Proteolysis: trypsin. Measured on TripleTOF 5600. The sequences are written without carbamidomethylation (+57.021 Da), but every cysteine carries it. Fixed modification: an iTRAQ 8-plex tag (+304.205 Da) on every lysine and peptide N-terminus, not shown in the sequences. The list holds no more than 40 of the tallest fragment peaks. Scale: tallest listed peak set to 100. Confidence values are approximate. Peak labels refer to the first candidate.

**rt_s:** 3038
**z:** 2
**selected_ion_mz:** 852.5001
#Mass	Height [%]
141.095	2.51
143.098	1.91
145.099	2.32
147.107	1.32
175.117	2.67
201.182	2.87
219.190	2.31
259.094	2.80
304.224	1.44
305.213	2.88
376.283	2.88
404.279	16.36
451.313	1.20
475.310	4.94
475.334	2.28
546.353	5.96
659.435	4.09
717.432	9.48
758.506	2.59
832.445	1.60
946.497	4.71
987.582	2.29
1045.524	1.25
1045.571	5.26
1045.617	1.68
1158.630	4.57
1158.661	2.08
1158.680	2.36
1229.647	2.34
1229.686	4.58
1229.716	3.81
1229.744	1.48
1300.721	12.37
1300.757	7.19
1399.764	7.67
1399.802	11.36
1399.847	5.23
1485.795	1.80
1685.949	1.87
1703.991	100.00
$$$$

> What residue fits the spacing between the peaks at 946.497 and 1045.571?
Peak-to-peak difference 99.074; matches valine (V), residue mass 99.068.

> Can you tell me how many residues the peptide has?
Peptide length = 14 residues.

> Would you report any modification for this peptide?
No, none.

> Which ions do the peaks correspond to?
y1 = 175.12, y7 = 717.43, y8 = 832.45, y9 = 946.50, y10 = 1045.57, y11 = 1158.66, y12 = 1229.69, y13 = 1300.72, b1 = 404.28, b2 = 475.31, b3 = 546.35, b4 = 659.44, b5 = 758.51, b7 = 987.58, a1 = 376.28, precursor = 1703.99, cleaved tag = 305.21

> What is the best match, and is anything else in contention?
VAALVNDTVGTLAR
Posterior probability: 0.99
Competing matches: -

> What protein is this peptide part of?
Phosphotransferase (Ahy_B05g074721, A0A444YZK1), residues 222 to 235 (shared; other genes: 1).

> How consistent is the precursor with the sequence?
The m/z should be 852.5015 in theory, so the error is -1.6 ppm.

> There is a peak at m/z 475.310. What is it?
The signal at m/z 475.310 is annotated b2: the first 2 residues (VA), charge 1+.

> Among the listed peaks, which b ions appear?
b1, b2, b3, b4, b5 and b7.